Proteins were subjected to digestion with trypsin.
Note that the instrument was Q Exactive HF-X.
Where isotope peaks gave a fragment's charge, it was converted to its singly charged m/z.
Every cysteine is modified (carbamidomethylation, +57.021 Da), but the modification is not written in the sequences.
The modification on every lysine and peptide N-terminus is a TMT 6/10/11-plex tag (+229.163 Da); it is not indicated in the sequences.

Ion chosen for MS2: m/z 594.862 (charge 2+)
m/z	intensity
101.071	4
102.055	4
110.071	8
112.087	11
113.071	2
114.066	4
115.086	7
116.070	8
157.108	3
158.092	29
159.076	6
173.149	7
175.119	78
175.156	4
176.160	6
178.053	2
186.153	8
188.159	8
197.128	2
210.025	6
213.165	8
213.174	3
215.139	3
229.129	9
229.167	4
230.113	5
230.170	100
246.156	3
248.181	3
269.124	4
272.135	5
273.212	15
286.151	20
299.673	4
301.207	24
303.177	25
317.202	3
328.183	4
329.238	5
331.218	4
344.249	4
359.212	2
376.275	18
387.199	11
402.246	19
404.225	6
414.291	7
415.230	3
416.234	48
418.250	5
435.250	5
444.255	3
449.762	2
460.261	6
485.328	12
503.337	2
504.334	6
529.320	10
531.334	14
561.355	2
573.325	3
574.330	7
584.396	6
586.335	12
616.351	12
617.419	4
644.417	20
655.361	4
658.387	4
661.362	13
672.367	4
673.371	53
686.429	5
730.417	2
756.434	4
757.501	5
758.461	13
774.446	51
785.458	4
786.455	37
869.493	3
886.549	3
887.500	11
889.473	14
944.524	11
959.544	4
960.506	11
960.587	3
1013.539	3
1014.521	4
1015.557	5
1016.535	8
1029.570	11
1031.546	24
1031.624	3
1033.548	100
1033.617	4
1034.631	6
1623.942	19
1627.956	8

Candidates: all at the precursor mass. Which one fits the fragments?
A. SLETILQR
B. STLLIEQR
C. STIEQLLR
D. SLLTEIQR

Answer: B, STLLIEQR.

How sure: near certain
Annotated peaks: 101.071 Q immonium; 102.055 E immonium; 112.087 R-NH3 immonium; 157.108 y1-H2O+; 158.092 y1-NH3+; 175.119 y1+; 230.170 intact tag; 286.151 y2-NH3+; 303.177 y2+; 317.202 b1+; 418.250 b2+; 503.337 a3+; 531.334 b3+; 644.417 b4+; 658.387 y5+; 757.501 b5+; 886.549 b6+